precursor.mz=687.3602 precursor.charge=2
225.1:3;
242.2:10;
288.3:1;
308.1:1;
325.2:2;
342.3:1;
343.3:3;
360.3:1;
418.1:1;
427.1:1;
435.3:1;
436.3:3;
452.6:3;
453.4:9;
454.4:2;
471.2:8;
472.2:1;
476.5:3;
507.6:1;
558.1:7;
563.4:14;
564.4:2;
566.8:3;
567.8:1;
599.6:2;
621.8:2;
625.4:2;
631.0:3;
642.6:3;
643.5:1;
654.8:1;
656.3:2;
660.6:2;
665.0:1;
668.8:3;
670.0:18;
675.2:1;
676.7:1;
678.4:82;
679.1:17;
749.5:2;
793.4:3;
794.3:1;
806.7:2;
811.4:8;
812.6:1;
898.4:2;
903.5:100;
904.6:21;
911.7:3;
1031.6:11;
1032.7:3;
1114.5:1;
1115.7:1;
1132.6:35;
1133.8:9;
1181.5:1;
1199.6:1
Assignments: 288.3 is y2 +LR | 476.5 is y4 +ST | 563.4 is y5 +S | 903.5 is y8 +PGW | 1031.6 is y9 +Q | 1132.6 is y10 +T | 566.8 is y10++ | 631.0 is y11++ +Q | 242.2 is b2 +IQ | 343.3 is b3 +T | 471.2 is b4 +Q | 811.4 is b7 +PGW | 558.1 is y10-H2O++ | 621.8 is y11-H2O++ | 225.1 is b2-NH3 | 325.2 is b3-H2O | 453.4 is b4-H2O | 793.4 is b7-H2O | 678.4 is prec-H2O++ | 454.4 is b4-H2O isotope | 472.2 is b4 isotope | 564.4 is y5 isotope | 794.3 is b7-H2O isotope | 812.6 is b7 isotope | 904.6 is y8 isotope | 1032.7 is y9 isotope | 1133.8 is y10 isotope
Suggested sequence: IQTQPGWSSTLR
Assignment confidence: 99%
Monoisotopic mass: 1372.7099 Da | Error: -3.0 ppm | Matched intensity: 81% | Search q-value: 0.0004 | Measured neutral mass: 1372.706 Da | Order not shown by the fragments: P5-W7, S9-T10, L11-R12

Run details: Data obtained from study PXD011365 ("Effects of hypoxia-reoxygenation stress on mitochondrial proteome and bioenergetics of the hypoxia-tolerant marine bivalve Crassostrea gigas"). The biological material was derived from Magallana gigas. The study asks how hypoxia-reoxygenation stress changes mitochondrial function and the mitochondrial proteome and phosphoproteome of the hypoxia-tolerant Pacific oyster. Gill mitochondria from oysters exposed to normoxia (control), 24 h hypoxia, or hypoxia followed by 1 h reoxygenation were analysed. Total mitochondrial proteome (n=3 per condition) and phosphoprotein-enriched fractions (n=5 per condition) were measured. Conditions of this sample: material: gill mitochondria. Proteins were proteolysed with trypsin. Fragmented by CID. Fragment masses are of low resolution, good to about 0.5 m/z.